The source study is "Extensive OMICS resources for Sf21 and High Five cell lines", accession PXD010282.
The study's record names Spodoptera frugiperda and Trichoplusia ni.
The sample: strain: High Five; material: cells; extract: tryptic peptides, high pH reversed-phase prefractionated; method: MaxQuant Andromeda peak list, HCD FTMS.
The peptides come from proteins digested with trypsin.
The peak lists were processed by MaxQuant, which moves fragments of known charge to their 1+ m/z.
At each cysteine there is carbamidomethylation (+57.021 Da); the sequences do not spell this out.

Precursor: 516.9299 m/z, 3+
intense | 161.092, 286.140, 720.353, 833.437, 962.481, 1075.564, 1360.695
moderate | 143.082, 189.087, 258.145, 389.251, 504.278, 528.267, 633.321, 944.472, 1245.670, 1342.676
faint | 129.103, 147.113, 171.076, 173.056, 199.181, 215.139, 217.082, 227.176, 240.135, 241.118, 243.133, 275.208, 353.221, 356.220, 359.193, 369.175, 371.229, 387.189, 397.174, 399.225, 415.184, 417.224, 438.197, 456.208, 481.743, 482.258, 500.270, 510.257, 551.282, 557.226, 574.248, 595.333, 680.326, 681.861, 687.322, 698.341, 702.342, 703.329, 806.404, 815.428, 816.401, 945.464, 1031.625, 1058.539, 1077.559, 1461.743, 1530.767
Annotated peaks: 147.11 = y1; 275.21 = y2; 389.25 = y3; 504.28 = y4; 633.32 = y5; 720.35 = y6; 833.44 = y7; 417.22 = y7 2+; 962.48 = y8; 481.74 = y8 2+; 1075.56 = y9; 1245.67 = y11; 1360.70 = y12; 1461.74 = y13; 189.09 = b2; 129.10 = y1-H2O; 702.34 = y6-H2O; 703.33 = y6-NH3; 815.43 = y7-H2O; 944.47 = y8-H2O; 1058.54 = y9-NH3; 1342.68 = y12-H2O; 171.08 = b2-H2O; 456.21 = b5-H2O; 698.34 = b7-H2O; 161.09 = a2; 173.06 = internal N[Deamidated]G; 199.18 = internal LL-CO; 215.14 = internal LE-CO; 217.08 = internal TN[Deamidated]; 227.18 = internal LL; 243.13 = internal LE; 286.14 = internal N[Deamidated]GL; 356.22 = internal LLE; 387.19 = internal TN[Deamidated]GL; 399.23 = internal N[Deamidated]GLL
Top hit: STN[Deamidated]GLLEISEDNKK
Posterior probability: 99%
Bonds covered: 12 of 13 | Taxon: Trichoplusia ni | Residues whose order the peaks leave open: G4-L5